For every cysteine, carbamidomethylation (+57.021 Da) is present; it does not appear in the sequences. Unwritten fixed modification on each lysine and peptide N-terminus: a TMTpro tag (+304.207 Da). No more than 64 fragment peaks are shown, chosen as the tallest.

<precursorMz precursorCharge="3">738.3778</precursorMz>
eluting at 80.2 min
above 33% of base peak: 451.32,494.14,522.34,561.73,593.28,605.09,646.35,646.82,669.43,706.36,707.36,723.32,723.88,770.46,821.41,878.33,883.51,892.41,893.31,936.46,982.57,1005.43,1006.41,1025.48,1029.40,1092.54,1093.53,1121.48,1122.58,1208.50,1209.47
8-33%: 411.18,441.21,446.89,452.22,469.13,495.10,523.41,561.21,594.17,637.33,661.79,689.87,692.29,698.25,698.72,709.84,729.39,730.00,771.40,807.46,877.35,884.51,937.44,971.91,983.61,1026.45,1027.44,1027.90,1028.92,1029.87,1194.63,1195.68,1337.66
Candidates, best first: {"SWNEAISPFHPGGWAPR": 0.99}
Molecular formula: C97[13C]7H146N26[15N]2O26; Bond coverage: 8 of 16; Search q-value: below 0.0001; Measured neutral mass: 2212.112 Da; Stretches of unproven order: S1-N3, P8-F9, H10-W14, P16-R17
Peak labels:
877.35 → y8
1121.48 → y10 +PF
561.73 → y10++
1208.50 → y11 +S
605.09 → y11++
661.79 → y12++ +I
441.21 → y12+++
692.29 → b3 +SWN
821.41 → b4 +E
892.41 → b5 +A
446.89 → b5++
1005.43 → b6 +I
1092.54 → b7 +S
936.46 → b14++
971.91 → b15++ +A
893.31 → b5 13C
1093.53 → b7 13C

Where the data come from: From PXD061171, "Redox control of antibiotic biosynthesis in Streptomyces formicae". Source organism: Streptomyces formicae. Recorded for this sample: material: whole-cell biomass; medium: SFM agar; time: 5 days growth. Peptides were generated by digestion with trypsin. Fragmentation was carried out by CID, with Orbitrap Eclipse as the instrument. The fragment scans are low resolution (about ±0.5 m/z).